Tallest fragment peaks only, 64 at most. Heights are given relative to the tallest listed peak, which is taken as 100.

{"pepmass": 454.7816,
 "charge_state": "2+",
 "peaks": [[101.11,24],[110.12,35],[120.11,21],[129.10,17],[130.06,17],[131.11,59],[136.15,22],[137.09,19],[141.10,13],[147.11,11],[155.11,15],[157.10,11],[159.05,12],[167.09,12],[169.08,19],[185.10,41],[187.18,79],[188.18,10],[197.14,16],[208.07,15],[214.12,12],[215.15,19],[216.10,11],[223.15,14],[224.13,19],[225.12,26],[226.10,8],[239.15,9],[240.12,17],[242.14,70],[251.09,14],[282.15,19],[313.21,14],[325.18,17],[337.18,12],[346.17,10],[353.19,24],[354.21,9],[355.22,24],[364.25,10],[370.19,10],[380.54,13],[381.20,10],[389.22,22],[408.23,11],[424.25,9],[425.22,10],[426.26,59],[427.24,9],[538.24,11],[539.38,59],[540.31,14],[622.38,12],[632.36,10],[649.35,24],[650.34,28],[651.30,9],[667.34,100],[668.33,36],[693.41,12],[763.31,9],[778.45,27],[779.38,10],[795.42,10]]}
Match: LQQLALGR(+10.01)
Assignment confidence: 99%
Formula: C33[13C]6H71N9[15N]4O11
Precursor mass error: +0.9 ppm
Bonds covered: 6 of 7
Neutral mass: 907.549 Da
Labelled peaks: 667.34 -> y6; 242.14 -> y2 or b2; 539.38 -> y5; 426.26 -> y4; 185.10 -> y1; 668.33 -> y6 isotope; 650.34 -> b6-NH3 or y6-NH3; 778.45 -> y7-NH3; 225.12 -> b2-NH3 or y2-NH3; 355.22 -> y3; 353.19 -> b3-NH3; 649.35 -> b6-H2O; 224.13 -> b2-H2O or y2-H2O; 540.31 -> y5 isotope; 337.18 -> y3-H2O; 214.12 -> a2; 167.09 -> y1-H2O; 370.19 -> b3; 779.38 -> y7-NH3 isotope; 795.42 -> y7; 427.24 -> y4 isotope

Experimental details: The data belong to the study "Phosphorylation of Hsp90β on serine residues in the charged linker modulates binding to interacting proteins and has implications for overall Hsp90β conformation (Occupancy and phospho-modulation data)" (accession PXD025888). Source species: Homo sapiens. Instrument used: Orbitrap Fusion. Fragment masses are of low resolution, good to about 0.5 m/z.